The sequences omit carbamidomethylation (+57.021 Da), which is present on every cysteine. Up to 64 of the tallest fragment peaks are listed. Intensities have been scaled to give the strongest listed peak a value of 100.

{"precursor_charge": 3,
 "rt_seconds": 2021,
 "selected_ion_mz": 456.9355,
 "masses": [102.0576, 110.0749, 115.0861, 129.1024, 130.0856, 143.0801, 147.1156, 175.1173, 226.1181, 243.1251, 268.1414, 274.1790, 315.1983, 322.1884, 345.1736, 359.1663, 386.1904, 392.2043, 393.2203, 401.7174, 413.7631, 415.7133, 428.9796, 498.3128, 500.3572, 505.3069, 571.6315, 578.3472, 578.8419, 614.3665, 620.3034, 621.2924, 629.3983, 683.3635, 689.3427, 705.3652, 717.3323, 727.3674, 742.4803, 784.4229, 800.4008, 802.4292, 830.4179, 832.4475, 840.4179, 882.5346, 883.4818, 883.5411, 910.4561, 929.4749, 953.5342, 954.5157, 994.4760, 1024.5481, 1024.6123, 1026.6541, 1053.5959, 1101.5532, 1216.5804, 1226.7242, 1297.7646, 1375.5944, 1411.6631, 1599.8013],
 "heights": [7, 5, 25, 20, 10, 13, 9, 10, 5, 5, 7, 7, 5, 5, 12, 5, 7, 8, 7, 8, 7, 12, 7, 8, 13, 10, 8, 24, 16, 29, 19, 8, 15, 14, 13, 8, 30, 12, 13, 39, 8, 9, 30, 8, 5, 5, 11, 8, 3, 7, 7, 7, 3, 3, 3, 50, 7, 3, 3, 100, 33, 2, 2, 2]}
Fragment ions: y1+ +R 175.1173; y4+ +LIV 500.3572; y5+ +E 629.3983; y5++ 315.1983; y6+ +I 742.4803; y8+ +QR 1026.6541; y9++ +E 578.3472; y10+ +A 1226.7242; y11+ +A 1297.7646; b2+ +AA 143.0801; y8-NH3++ 505.3069; a2+ 115.0861
Matches:
#1 AAAEQRIELIVR, confident
PTMs: none | Molecular formula: C59H105N19O18 | Precursor error: -2.8 ppm | Matched intensity: 39% | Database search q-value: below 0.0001 | Precursor neutral mass: 1367.785 Da | Residues the ladder does not order: Q5-R6, L9-V11

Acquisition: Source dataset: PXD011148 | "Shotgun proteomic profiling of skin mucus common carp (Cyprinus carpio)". Taxonomy: Cyprinus carpio. The sample: material: skin mucus; treatment: Ichthyophthirius multifiliis exposure by cohabitation; time: 9 days post-exposure; group: exposed 9 days. Enzymatic digestion was performed using trypsin. Analysis was carried out on TripleTOF 5600.